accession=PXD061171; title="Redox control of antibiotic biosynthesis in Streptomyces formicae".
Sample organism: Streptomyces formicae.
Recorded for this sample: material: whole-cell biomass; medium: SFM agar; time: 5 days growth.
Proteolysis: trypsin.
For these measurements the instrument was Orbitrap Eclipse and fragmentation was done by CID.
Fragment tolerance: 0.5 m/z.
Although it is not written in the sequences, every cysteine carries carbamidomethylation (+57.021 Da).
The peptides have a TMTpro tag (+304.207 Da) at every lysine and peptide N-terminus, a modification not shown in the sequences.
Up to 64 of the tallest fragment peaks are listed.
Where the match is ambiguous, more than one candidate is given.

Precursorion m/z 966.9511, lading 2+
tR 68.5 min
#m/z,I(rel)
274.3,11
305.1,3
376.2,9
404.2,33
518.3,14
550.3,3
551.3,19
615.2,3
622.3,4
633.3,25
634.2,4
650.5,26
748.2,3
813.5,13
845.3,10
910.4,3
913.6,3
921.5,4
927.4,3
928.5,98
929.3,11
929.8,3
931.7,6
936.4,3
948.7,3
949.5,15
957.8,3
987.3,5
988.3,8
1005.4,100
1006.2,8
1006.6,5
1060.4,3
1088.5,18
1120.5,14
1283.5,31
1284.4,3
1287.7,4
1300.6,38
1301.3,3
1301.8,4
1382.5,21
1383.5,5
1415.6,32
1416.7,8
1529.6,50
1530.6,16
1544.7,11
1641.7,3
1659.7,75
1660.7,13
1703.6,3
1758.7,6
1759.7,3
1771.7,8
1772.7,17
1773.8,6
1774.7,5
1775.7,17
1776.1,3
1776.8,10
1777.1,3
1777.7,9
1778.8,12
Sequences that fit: {"VFVYDCPDDEDVR": 0.99}
Modified residues: only the fixed ones
Calculated monoisotopic mass: 1931.8896 Da
Share of listed intensity explained: 82%
Backbone bonds with an ion: 12 of 12
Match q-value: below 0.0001
Species: Streptomyces formicae
What each peak is:
y2 +VR: 274.3
y4 +ED: 518.3
y5 +D: 633.3
y6 +D: 748.2
y7 +P: 845.3
y8 +C: 1005.4
y9 +D: 1120.5
y10 +Y: 1283.5
y11 +V: 1382.5
y12 +F: 1529.6
b1 +V: 404.2
b2 +F: 551.3
b3 +V: 650.5
b4 +Y: 813.5
b5 +D: 928.5
b6 +C: 1088.5
b8 +PD: 1300.6
b9 +D: 1415.6
b10 +E: 1544.7
b11 +D: 1659.7
b12 +V: 1758.7
y5-H2O: 615.2
y8-H2O: 987.3
y8-NH3: 988.3
b5-H2O: 910.4
b11-H2O: 1641.7
a1: 376.2
a3: 622.3
y5 M+1: 634.2
b5 M+1: 929.3
y10 M+1: 1284.4
y11 M+1: 1383.5
b9 M+1: 1416.7
y12 M+1: 1530.6
b11 M+1: 1660.7
b12 M+1: 1759.7